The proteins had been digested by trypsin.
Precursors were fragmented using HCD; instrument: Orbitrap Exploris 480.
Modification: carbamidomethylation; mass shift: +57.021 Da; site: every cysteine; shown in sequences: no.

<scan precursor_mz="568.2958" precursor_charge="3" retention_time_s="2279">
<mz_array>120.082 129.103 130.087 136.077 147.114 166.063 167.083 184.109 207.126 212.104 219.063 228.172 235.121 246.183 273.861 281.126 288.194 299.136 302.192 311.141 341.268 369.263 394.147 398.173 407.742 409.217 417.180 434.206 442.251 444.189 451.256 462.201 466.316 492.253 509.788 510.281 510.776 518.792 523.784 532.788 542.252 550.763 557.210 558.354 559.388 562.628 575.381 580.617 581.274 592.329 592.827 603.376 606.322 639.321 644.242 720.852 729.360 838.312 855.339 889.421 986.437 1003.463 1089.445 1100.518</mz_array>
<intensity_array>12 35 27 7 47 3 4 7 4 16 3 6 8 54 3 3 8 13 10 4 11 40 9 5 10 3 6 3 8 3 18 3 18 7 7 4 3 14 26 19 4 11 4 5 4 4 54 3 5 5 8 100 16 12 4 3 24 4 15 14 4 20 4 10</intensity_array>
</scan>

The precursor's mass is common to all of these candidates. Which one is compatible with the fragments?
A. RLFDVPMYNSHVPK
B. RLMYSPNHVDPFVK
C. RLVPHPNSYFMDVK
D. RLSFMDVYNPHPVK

Option: C; peptide: RLVPHPNSYFMDVK. Ion types: b and y; matched: 1 for A, 3 for B, 17 for C and 3 for D.

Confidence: 0.99
Ion assignments: 120.082 (imm. F), 129.103 (y1-18), 130.087 (y1-17), 136.077 (imm. Y), 147.114 (y1), 184.109 (PN-28 internal), 207.126 (PH-28 internal), 212.104 (PN internal), 228.172 (y2-18), 235.121 (PH internal), 246.183 (y2), 281.126 (PNS-18 internal), 299.136 (PNS internal), 302.192 (b5(2+)), 311.141 (YF internal), 341.268 (a3), 369.263 (b3), 394.147 (FMD internal), 398.173 (SYF internal), 407.742 (b7(2+)), 442.251 (b8-18(2+)), 451.256 (b8(2+)), 462.201 (PNSY internal), 466.316 (b4), 492.253 (y4), 523.784 (b9-18(2+)), 532.788 (b9(2+)), 542.252 (y9-17(2+)), 550.763 (y9(2+)), 557.210 (YFMD internal), 562.628 (prec-17(3+)), 575.381 (a5), 603.376 (b5), 606.322 (b10(2+)), 639.321 (y5), 720.852 (b12-17(2+)), 729.360 (b12(2+)), 889.421 (y7), 986.437 (y8-17), 1003.463 (y8), 1100.518 (y9)